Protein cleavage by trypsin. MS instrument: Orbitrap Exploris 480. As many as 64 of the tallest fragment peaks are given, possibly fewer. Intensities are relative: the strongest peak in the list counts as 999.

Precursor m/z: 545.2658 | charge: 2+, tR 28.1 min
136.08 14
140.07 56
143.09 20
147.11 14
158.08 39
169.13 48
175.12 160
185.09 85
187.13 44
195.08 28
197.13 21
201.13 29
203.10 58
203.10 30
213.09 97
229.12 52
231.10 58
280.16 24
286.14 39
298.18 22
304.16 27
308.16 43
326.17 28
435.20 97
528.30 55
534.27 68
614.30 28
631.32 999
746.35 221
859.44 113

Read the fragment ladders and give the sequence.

Neutral mass 1088.517 Da (precursor m/z 545.2658, 2+).

y series, read from the C-terminus, starting from water plus a proton (19.018):
y1 175.12: +156.10 = R
y2 304.16: +129.04 = E
y3 435.20: +131.04 = M
y4 534.27: +99.07 = V
y5 631.32: +97.05 = P
y6 746.35: +115.03 = D
y7 859.44: +113.09 = L/I
Interval from the last y ion to the full peptide (MH+): 230.08 = a gap that could be E + T

Partial sequence: <230.08>LDPVMER. Leu and Ile weigh the same, so both are written L.

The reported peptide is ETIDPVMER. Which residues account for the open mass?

230.08: ET, 230.090 by calculation
The whole peptide comes to 1088.517 Da, against 1088.517 measured.

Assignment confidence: high
Assignments:
631.32  y5
746.35  y6
175.12  y1
859.44  y7
435.20  y3
213.09  b2-H2O
534.27  y4
231.10  b2
203.10  a2
229.12  internal ID
169.13  internal PV-CO
326.17  b3-H2O
614.30  y5-NH3
304.16  y2
197.13  internal PV